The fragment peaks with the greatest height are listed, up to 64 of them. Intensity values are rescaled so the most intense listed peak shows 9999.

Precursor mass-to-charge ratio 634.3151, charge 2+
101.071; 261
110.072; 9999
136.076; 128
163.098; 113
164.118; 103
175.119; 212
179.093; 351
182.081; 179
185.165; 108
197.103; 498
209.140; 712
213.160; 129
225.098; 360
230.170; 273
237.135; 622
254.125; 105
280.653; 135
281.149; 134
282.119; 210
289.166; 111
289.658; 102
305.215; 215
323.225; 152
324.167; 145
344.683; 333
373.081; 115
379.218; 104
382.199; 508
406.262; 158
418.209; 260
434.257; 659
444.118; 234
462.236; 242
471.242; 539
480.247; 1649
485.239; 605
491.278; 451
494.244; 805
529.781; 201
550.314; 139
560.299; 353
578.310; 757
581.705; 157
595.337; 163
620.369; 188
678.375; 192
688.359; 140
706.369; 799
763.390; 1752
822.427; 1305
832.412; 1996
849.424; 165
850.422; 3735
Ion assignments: 101.071 is imm. Q, 110.072 is imm. H, 136.076 is imm. Y, 182.081 is y1, 197.103 is SH-CO internal, 209.140 is HV-CO internal, 225.098 is SH internal, 237.135 is HV internal, 281.149 is y2, 282.119 is GSH internal, 305.215 is whole tag, 324.167 is SHV internal, 406.262 is a1, 418.209 is y3, 434.257 is b1, 485.239 is b7-H2O++, 491.278 is b2, 494.244 is b7++, 550.314 is a3, 560.299 is b3-H2O, 578.310 is b3, 678.375 is a4, 688.359 is b4-H2O, 706.369 is b4, 763.390 is b5, 822.427 is a6, 832.412 is b6-H2O, 850.422 is b6
Possible sequences:
1) (+304.21)-EGSQGSHVY - 99%
Modified residues: a TMTpro tag on the N-terminus
Formula: C48[13C]7H83N13[15N]2O19
Precursor mass error: -0.7 ppm
Bonds covered: 8 of 8
Source protein: Alpha-2-macroglobulin (A2M, Q7SIH1)
Species: Bos taurus
Neutral mass: 1266.616 Da
Termini: one end was not made by the enzyme

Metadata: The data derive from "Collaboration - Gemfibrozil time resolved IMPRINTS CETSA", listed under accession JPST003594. The biological source of the sample is Homo sapiens. Experimental condition: strain: PC3; fraction: 18. For digestion, trypsin was used. Acquisition: HCD on Q Exactive.